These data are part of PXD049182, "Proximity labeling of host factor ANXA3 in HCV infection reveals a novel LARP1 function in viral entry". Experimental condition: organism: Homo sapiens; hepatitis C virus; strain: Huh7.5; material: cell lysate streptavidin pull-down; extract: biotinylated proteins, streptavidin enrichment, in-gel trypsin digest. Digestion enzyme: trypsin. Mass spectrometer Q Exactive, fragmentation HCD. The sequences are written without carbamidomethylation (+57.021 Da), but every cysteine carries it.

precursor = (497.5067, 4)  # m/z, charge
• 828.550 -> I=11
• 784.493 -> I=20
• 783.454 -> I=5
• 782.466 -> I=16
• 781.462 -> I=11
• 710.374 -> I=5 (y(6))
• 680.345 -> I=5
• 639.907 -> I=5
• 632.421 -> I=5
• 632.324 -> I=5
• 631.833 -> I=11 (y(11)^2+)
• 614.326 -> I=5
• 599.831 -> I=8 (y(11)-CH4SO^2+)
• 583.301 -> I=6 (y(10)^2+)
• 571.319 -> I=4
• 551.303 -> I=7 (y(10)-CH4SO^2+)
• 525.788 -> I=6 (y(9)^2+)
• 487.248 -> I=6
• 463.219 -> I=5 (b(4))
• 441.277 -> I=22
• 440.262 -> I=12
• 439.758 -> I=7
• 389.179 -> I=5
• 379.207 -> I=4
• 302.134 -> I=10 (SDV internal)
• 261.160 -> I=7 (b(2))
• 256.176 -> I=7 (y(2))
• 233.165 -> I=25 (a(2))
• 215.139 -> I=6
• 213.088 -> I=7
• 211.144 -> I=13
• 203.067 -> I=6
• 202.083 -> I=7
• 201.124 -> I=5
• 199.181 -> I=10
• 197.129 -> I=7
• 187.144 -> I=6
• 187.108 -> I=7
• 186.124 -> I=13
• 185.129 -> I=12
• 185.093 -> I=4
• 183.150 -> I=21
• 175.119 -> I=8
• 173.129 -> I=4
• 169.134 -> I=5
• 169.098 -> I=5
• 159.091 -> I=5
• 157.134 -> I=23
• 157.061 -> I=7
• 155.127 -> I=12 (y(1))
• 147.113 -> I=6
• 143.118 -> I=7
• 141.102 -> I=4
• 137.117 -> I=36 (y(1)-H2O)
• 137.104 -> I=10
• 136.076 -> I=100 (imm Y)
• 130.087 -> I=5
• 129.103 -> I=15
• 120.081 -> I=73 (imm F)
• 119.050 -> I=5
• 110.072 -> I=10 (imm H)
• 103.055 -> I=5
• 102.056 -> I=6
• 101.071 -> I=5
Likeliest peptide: FLSDVYPDGFK[Label:13C(6)15N(2)]GHM[Oxidation]LTK[Label:13C(6)15N(2)] [90%]
Molecular formula: C79[13C]12H135N17[15N]4O26S
Calculated monoisotopic mass: 1985.9892 Da
Precursor mass error: +4.3 ppm
Explained intensity: 45%
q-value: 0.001
Protein match: Propionyl-CoA carboxylase alpha chain, mitochondrial (PCCA, P05165)
Neutral mass: 1985.998 Da